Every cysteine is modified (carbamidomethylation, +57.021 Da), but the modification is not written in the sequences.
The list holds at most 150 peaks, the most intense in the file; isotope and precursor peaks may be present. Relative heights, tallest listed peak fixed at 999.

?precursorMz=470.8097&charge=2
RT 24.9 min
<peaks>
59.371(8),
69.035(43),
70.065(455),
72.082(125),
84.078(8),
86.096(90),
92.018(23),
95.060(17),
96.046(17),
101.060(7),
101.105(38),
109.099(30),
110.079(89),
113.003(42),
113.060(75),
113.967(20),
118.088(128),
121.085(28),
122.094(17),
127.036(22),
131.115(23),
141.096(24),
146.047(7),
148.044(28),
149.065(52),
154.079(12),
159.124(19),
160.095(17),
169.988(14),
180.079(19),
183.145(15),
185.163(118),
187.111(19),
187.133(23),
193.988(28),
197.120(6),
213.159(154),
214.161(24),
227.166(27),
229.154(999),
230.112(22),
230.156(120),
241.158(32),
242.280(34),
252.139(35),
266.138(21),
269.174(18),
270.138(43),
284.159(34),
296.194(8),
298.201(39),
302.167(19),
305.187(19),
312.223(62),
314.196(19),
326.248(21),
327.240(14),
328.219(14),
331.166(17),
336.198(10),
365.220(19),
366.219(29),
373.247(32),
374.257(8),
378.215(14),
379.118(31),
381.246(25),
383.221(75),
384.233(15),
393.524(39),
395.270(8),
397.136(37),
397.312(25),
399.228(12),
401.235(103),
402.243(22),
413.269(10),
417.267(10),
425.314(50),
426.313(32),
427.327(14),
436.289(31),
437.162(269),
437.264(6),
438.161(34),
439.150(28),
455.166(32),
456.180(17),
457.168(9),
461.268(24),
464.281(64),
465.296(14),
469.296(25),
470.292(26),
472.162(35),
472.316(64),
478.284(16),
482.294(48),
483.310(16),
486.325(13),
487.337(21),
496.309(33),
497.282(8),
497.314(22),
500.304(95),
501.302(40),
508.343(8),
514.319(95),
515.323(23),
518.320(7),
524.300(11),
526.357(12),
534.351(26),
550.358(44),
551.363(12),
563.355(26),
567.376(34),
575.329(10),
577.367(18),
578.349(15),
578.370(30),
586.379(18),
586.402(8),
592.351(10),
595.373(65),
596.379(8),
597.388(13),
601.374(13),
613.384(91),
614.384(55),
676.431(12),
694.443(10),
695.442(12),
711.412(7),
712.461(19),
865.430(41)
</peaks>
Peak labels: 229.154 [y2 +PL] | 328.219 [y3 +V] | 213.159 [b2 +VL] | 312.223 [b3 +V] | 500.304 [b5 +ST] | 613.384 [b6 +L] | 712.461 [b7 +V] | 381.246 [b4-H2O] | 482.294 [b5-H2O] | 595.373 [b6-H2O] | 694.443 [b7-H2O] | 185.163 [a2] | 284.159 [int. STL-H2O] | 302.167 [int. STL] | 401.235 [int. LVST] | 70.065 [imm(P)] | 72.082 [imm(V)] | 86.096 [imm(L/I)] | 214.161 [b2+i] | 230.156 [y2+i] | 596.379 [b6-H2O+i] | 614.384 [b6+i]
Proposed peptide: VLVSTLVPL
Conf.: 0.95
Share of listed intensity explained: 47%
Cleavages seen: 5 of 8
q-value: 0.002
Neutral mass: 939.605 Da
Residues the ladder does not order: V1-L2, S4-T5, P8-L9

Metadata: The sample was prepared from Capra hircus. The sample: strain: Murciano-Granadina; material: mature milk whey; time: full lactation; method: reversed-phase LC-MS/MS, positive mode, Q-TOF. Protease: trypsin.